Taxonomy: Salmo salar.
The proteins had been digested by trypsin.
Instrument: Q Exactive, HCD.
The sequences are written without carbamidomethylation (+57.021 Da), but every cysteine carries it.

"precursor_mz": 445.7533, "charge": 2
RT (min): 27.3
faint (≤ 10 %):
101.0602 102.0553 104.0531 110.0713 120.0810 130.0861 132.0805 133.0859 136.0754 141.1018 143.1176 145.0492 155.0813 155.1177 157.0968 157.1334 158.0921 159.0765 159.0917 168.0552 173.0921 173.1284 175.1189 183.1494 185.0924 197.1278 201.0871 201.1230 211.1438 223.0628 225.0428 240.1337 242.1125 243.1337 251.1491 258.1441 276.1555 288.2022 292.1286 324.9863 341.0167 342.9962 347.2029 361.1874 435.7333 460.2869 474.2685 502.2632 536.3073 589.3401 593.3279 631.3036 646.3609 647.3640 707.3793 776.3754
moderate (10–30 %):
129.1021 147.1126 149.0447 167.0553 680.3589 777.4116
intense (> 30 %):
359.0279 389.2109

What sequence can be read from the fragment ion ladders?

The precursor is at m/z 445.7533, its charge is 2+, and its neutral mass is 889.492 Da.

Beginning at water plus a proton (19.018), read the y ions from the C-terminus:
y1 147.1126: +128.0948 = K
y2 276.1555: +129.0429 = E
y4 536.3073: +260.1518 = possibly F + L/I
y5 593.3279: +57.0206 = G
y6 680.3589: +87.0310 = S
y7 777.4116: +97.0527 = P
Spacing between the final y ion and MH+: 113.09 = L/I

Reading the b ions from the N-terminus, with a proton (1.007) as the start:
b2 211.1438: +210.1365 = possibly L/I + P
b ion 502.2632: +291.1194 = possibly Q + Y
(MH+ - H2O) less the final b ion: 370.23 = a gap of unknown composition

Across the two ladders, b 502.2632 to the complement of y 536.3073: 147.06 = F
Across the two ladders, b 502.2632 to the complement of y 276.1555: 113.09 = L/I

The peptide in the match is LPSGFLEK, at 889.491 Da by calculation. Note that the steps do not separate L from I.

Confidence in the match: 0.99
Matched peaks:
m/z 389.2109: y7^2+
m/z 680.3589: y6
m/z 129.1021: y1-H2O
m/z 147.1126: y1
m/z 777.4116: y7
m/z 130.0861: y1-NH3
m/z 183.1494: a2
m/z 120.0810: imm(F)
m/z 292.1286: int. SGF
m/z 593.3279: y5
m/z 258.1441: y2-H2O
m/z 276.1555: y2
m/z 102.0553: imm(E)
m/z 211.1438: b2
m/z 502.2632: b5
m/z 631.3036: int. PSGFLE
m/z 474.2685: a5
m/z 242.1125: int. PSG
m/z 536.3073: y4